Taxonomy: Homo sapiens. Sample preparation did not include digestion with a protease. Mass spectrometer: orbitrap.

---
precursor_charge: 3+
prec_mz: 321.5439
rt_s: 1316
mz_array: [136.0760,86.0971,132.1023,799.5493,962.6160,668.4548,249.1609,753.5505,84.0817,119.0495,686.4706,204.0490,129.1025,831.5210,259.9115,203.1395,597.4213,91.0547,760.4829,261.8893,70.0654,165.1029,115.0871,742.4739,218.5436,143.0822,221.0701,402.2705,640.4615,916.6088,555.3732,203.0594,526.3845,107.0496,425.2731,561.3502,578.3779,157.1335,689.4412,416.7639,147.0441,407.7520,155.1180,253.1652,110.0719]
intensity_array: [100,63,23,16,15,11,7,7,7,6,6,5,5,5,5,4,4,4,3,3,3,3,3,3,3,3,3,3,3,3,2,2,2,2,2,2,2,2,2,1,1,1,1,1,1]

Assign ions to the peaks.
| m/z | ion |
|---|---|
| 136.08 | imm Y |
| 86.10 | imm L/I |
| 132.10 | y1 |
| 799.55 | y7 |
| 962.62 | p |
| 249.16 | a2 |
| 84.08 | imm K-NH3 |
| 686.47 | y6 |
| 831.52 | b7 |
| 203.14 | y2 |
| 760.48 | b6 |
| 115.09 | int(AA-CO) |
| 742.47 | b6-H2O |
| 143.08 | int(AA) |
| 402.27 | y4 |
| 526.38 | int(LRKK) |
| 561.35 | b4 |
| 689.44 | b5 |
| 407.75 | b7-NH3²⁺ |

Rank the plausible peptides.
YLRKKAAL
Confidence: almost certain